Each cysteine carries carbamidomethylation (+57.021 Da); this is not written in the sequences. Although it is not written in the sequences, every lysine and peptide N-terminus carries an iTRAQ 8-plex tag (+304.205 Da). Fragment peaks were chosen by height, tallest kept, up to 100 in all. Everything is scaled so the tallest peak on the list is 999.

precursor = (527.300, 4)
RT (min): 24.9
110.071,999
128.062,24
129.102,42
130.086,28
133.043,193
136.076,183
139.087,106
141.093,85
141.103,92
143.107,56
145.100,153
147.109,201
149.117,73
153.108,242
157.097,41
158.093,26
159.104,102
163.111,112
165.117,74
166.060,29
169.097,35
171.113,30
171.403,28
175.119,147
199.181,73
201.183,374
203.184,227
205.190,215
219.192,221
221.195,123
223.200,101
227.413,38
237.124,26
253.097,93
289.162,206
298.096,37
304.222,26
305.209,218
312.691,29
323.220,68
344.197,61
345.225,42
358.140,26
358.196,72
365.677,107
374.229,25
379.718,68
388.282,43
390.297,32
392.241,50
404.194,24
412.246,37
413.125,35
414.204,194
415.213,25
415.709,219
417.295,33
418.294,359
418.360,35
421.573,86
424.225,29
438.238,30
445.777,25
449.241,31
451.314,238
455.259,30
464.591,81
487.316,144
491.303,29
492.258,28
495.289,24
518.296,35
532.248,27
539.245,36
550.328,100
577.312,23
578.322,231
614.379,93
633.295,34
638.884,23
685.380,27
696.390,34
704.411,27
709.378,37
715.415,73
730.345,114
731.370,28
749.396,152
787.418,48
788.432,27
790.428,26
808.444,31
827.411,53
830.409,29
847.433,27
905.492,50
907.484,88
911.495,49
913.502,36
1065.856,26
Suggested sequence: LCHDKETYK
Estimated probability: 99%
Modifications: only the fixed ones
Theoretical neutral mass: 2105.1707 Da
Cleavages seen: 8 of 8
Protein: Integral membrane protein 2 (ITM2B, A0A8C2SD45)
Position in protein: 262-270
Organism: Capra hircus
Neutral mass: 2105.171 Da
Residues whose order the peaks leave open: none
Ions assigned: 451.31 (y1), 614.38 (y2), 715.42 (y3), 638.88 (y5²⁺), 418.29 (b1), 578.32 (b2), 358.20 (b3²⁺), 830.41 (b4), 415.71 (b4²⁺), 421.57 (b5³⁺), 696.39 (b6²⁺), 464.59 (b6³⁺), 390.30 (a1), 550.33 (a2), 110.07 (Imm-H), 133.04 (Imm-C(cam)), 136.08 (Imm-Y), 305.21 (cleaved tag)

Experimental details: Sample organism: Capra hircus. Sample conditions: strain: Anhui white goat; material: ovary; itraq mix: prepubertal and pubertal ovaries. Proteins were cut into peptides with trypsin. Recorded on Q Exactive HF.